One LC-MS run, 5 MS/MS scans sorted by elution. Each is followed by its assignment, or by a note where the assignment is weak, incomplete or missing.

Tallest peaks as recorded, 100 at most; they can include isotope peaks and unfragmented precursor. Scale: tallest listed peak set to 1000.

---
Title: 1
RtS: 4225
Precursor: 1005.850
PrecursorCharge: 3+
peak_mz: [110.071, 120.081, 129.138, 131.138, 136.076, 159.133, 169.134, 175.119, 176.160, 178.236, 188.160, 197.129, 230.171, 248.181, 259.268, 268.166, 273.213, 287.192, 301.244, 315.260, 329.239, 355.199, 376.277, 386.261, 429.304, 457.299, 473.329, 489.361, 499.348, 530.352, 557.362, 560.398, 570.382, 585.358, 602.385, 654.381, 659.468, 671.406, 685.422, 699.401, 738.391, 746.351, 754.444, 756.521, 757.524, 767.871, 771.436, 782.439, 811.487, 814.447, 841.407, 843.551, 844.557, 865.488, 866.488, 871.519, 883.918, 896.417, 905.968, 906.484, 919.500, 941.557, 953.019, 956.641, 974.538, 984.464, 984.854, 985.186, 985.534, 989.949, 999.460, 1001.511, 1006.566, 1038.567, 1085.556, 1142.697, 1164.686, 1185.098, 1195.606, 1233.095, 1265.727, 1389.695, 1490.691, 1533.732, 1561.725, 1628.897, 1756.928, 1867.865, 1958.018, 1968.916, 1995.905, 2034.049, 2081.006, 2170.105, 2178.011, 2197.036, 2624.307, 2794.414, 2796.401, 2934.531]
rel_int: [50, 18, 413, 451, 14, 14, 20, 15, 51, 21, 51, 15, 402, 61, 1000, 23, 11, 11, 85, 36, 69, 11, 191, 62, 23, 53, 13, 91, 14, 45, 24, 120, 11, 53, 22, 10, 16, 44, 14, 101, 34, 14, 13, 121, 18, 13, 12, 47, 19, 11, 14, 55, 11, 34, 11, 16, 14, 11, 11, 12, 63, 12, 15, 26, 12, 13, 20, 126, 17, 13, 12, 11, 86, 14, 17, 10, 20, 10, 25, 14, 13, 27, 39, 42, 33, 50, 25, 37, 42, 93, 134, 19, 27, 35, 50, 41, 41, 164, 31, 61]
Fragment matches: immonium H 110.07, immonium F 120.08, reporter ion 129.14, reporter ion 131.14, tag ion 230.17, int. PVA 268.17, a1 301.24, b1 329.24, int. SPVA 355.20, y1 376.28, b2 386.26, a3 429.30, b3 457.30, y2 489.36, a4 557.36, y3 560.40, b4 585.36, y4 659.47, a5 671.41, b5 699.40, y5 756.52, y5 iso1 757.52, b6-64 782.44, y14^2+ 814.45, y6 843.55, y6 iso1 844.56, b7-64 919.50, y7 956.64, y18^2+ 1085.56, y9 1164.69, b9-64 1195.61, y10 1265.73, y15 1756.93, b17-64 1995.91, y18 2170.11
Interpretation: [TMT6plex]-VGAQNM[Oxidation]HFEESGAFTGEISPVALK[TMT6plex] plus a sodium ion in place of a proton (+21.982 Da), site not determined (confidence 90%)
Protein's organism: Bacillus subtilis

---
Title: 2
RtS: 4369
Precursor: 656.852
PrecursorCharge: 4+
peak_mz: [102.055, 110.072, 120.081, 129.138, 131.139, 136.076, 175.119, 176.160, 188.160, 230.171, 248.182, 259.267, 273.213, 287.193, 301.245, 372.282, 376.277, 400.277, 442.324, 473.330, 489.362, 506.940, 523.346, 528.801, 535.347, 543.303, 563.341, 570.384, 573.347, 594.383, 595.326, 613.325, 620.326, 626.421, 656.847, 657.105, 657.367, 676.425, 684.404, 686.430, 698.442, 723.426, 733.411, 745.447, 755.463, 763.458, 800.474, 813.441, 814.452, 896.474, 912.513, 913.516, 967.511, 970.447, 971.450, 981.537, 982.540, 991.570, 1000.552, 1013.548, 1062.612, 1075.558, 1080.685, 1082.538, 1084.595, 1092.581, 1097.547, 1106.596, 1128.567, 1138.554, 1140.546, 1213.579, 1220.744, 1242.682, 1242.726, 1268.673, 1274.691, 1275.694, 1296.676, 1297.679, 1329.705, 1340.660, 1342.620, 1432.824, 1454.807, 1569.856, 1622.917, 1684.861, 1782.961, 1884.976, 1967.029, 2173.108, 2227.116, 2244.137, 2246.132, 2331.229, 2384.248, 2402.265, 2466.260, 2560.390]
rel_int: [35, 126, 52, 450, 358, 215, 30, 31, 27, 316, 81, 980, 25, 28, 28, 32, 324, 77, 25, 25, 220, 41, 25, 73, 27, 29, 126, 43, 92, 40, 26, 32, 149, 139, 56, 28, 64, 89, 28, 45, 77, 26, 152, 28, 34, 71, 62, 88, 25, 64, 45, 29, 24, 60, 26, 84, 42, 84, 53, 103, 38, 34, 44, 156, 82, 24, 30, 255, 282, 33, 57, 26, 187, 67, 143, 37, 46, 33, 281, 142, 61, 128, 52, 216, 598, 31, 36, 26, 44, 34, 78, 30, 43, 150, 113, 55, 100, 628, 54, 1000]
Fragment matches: none
Interpretation: no peptide assigned

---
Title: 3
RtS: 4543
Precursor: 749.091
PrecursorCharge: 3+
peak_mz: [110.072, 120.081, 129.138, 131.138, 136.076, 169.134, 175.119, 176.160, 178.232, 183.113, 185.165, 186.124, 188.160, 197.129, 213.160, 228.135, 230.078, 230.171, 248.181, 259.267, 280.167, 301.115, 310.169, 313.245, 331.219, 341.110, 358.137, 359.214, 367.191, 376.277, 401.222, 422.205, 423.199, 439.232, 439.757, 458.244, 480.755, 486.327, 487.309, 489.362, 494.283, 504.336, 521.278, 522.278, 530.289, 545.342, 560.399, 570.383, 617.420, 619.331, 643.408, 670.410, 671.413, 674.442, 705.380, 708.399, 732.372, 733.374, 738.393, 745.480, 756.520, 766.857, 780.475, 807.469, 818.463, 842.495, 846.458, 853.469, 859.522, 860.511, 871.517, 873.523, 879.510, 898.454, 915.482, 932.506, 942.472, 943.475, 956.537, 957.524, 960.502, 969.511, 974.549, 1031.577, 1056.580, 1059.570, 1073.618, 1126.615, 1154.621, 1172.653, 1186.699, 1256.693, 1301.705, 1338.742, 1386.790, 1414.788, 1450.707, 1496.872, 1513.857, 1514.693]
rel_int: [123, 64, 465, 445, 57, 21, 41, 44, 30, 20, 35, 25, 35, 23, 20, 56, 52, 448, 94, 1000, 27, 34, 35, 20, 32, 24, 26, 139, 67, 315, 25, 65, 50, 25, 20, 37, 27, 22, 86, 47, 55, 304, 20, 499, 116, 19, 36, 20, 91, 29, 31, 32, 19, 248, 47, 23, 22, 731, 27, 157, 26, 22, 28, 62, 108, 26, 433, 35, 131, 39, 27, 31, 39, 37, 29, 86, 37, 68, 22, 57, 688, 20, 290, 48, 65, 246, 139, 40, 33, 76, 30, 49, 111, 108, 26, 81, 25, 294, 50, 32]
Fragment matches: reporter ion 129.14, reporter ion 131.14, immonium Y 136.08, int. VL-28 185.17, int. VL 213.16, int. NL 228.14, int. N[Deamidated]N 230.08, tag ion 230.17, int. N[Deamidated]NA 301.12, a1 331.22, int. N[Deamidated]NAG 358.14, b1 359.21, y1 376.28, int. PNLN 439.23, y2-18 486.33, y2-17 487.31, a2 494.28, y2 504.34, b2 522.28, y3 617.42, b3 619.33, y4 674.44, a4 705.38, b4 733.37, y5 745.48, a5 818.46, y6-17 842.50, b5 846.46, y6 859.52, a6 932.51, b6-17 943.48, y7-17 957.52, b6 960.50, y7 974.55, a7 1031.58, b7 1059.57, y8 1073.62, b8 1172.65, y9 1186.70
Interpretation: [TMT6plex]-EYPNLNVLVN[Deamidated]NAGIQK[TMT6plex] (confidence 85%); [TMT6plex]-EYPNLNVLVNN[Deamidated]AGIQK[TMT6plex] (confidence 15%)
Explained intensity: 65%; Cleavages seen: 15 of 15; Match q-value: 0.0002; Protein's organism: Bacillus subtilis; Residues the ladder does not order: none

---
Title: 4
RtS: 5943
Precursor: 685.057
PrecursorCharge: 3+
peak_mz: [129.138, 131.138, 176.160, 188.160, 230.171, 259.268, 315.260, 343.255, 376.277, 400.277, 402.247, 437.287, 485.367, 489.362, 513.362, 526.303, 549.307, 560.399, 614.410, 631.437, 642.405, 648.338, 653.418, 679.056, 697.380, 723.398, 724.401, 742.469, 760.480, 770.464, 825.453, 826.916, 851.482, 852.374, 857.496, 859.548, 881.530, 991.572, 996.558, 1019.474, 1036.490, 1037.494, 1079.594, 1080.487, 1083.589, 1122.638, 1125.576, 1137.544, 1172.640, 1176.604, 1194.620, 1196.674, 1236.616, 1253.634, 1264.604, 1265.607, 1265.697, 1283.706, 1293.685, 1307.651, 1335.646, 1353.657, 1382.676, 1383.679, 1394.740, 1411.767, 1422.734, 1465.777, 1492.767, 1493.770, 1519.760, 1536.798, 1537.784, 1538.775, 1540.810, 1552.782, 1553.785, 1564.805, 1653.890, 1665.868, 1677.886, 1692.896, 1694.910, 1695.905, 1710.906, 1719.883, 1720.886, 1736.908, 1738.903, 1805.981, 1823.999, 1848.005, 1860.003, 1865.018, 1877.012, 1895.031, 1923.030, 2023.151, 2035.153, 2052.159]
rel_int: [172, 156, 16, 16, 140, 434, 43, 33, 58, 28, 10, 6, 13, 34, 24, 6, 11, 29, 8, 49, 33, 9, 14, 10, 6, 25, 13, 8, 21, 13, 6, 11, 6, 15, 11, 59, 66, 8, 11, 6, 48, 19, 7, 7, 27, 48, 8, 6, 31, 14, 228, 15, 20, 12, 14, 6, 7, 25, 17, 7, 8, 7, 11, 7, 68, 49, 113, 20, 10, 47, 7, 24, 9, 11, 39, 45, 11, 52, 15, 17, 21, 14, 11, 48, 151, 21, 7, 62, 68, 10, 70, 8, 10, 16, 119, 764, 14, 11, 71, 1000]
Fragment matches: reporter ion 129.14, reporter ion 131.14, tag ion 230.17, a1 315.26, b1 343.26, y1 376.28, b2 400.28, a3 485.37, y2 489.36, b3 513.36, y3 560.40, y4-17 614.41, y4 631.44, b4 642.41, precursor-18^3+ 679.06, y11-18^2+ 697.38, y5-18 742.47, y5 760.48, b5 770.46, b6 857.50, y6 859.55, y7 996.56, y8 1083.59, b9-18 1176.60, b9 1194.62, y9 1196.67, y10-18 1265.70, y10 1283.71, b10 1293.69, y11-17 1394.74, y11 1411.77, b11 1422.73, a12 1465.78, b12 1493.77, y12 1540.81, b13 1564.81, y13 1653.89, b14 1677.89, y14-18 1692.90, y14 1710.91
Interpretation: [TMT6plex]-IGIEQSLSDVEAALK[TMT6plex] + a sodium ion in place of a proton (+21.982 Da) (site open) (confidence 90%)
Protein's organism: Bacillus subtilis

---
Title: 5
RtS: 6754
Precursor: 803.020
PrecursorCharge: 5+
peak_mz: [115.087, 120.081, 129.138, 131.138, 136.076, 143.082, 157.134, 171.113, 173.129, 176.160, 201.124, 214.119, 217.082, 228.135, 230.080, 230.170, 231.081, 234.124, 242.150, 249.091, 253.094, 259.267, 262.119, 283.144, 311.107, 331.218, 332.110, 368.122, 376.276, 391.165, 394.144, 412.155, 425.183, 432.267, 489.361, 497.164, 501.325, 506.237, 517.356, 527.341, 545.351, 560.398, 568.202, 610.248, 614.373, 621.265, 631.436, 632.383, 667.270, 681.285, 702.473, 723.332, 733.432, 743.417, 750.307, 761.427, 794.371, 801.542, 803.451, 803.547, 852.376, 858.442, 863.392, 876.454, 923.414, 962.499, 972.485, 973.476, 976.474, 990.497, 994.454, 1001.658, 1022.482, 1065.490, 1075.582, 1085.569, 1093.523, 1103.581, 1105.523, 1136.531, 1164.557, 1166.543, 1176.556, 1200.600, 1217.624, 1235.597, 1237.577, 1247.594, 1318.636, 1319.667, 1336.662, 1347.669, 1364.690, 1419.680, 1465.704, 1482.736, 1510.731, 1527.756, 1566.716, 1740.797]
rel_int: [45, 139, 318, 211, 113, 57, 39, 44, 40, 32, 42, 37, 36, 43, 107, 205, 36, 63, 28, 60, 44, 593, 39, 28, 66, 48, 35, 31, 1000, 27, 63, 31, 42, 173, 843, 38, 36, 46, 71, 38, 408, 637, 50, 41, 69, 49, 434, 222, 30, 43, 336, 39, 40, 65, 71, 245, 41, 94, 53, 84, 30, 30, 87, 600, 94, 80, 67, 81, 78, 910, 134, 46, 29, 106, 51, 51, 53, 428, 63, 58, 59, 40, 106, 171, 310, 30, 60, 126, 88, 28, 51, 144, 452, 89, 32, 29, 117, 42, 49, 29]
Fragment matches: int. AA-28 115.09, immonium F 120.08, reporter ion 129.14, reporter ion 131.14, immonium Y 136.08, int. AA 143.08, int. AV 171.11, int. IS-28 173.13, int. IS 201.12, int. AAA 214.12, int. SE 217.08, int. NL 228.14, tag ion 230.17, int. M[Oxidation]T-18 231.08, int. NF-28 234.12, int. VAA 242.15, int. M[Oxidation]T 249.09, int. DH 253.09, int. NF 262.12, int. YM[Oxidation] 311.11, b1 331.22, int. SEN[Deamidated] 332.11, int. DHD 368.12, y1 376.28, int. M[Oxidation]TAA 391.17, int. YM[Oxidation]T-18 394.14, int. YM[Oxidation]T 412.16, int. NFY 425.18, b2 432.27, y2 489.36, int. EDHD 497.16, a3 517.36, b3-18 527.34, b3 545.35, y3 560.40, b4-18 614.37, y4 631.44, b4 632.38, y5 702.47, a5 733.43, b5-18 743.42, b5 761.43, b6-18 858.44, b6 876.45, a7 962.50, b7-18 972.49, b7-17 973.48, b7 990.50, y8 1001.66, a8 1075.58, b8-18 1085.57, b8 1103.58, b9-17 1200.60, b9 1217.62, b10-17 1347.67, b10 1364.69, b11-17 1510.73, b11 1527.76
Interpretation: [TMT6plex]-TTISEN[Deamidated]NLNFYM[Oxidation]TAAAELLEDHDAVTVVAAAIK[TMT6plex] (confidence 98%)
Explained intensity: 77%; Cleavages seen: 17 of 32; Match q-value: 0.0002; Protein's organism: Bacillus subtilis; Residues the ladder does not order: M12-V25, T26-V28

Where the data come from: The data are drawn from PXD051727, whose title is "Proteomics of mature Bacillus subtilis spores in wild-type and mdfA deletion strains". The analysed material came from Bacillus subtilis PY79. Sample conditions: strain: PY79; material: mature spores; extract: high pH reversed-phase peptide fraction; fraction: 4. Enzymatic digestion was performed using trypsin. The peptides were measured on Orbitrap Fusion.